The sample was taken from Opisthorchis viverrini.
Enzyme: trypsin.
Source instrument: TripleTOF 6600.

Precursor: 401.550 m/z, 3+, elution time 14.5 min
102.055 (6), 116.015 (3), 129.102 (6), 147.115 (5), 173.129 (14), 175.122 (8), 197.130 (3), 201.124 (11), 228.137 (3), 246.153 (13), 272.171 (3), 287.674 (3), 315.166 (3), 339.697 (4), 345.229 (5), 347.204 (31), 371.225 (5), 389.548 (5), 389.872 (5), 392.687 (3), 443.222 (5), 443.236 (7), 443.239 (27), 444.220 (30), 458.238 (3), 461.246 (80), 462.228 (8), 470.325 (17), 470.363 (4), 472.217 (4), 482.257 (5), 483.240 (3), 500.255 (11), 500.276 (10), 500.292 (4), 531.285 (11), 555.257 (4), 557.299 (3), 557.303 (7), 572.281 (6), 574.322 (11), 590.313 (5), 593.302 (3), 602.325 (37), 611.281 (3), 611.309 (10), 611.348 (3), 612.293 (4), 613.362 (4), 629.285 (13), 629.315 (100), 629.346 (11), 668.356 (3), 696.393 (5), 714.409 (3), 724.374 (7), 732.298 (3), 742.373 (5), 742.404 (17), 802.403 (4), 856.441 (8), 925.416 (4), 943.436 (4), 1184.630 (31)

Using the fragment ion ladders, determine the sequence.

The precursor's neutral mass is 1201.628 Da, given m/z 401.550 and charge 3+.

The y ladder begins at 19.018 (water plus a proton) and is read from the C-terminus:
y1 175.122: +156.104 = R
y2 246.153: +71.031 = A
y3 347.204: +101.051 = T
y4 461.246: +114.042 = N
y5 574.322: +113.076 = L/I
How far from the last y ion to MH+? 628.31 = a stretch of undetermined residues

b fragments, read from the N-terminus, starting with one proton (1.007):
b? 371.225: +370.218 = a stretch of undetermined residues
b? 500.276: +129.051 = E
b? 629.315: +129.039 = E
b? 742.404: +113.089 = L/I
b? 856.441: +114.037 = N
How far from the last b ion to MH+ minus water? 328.18 = a stretch of undetermined residues

Combined: [370.218 Da]EELNTAR. These steps give only the mass of each gap. Each L may be isoleucine.

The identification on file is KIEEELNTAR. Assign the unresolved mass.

The gap of 370.218 is KIE, calculated 370.222.
The whole peptide comes to 1201.630 Da, against 1201.628 measured.

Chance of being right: 0.99
Matched peaks: y1 at 175.122 | y2 at 246.153 | y3 at 347.204 | y4 at 461.246 | y5 at 574.322 | y5(2+) at 287.674 | b3 at 371.225 | b4 at 500.276 | b5 at 629.315 | b5(2+) at 315.166 | b6 at 742.404 | b7 at 856.441 | y4-18 at 443.236 | y4-17 at 444.220 | y5-17 at 557.303 | y8-18 at 943.436 | b4-18 at 482.257 | b4-17 at 483.240 | b5-18 at 611.309 | b5-17 at 612.293 | b6-18 at 724.374 | E immonium at 102.055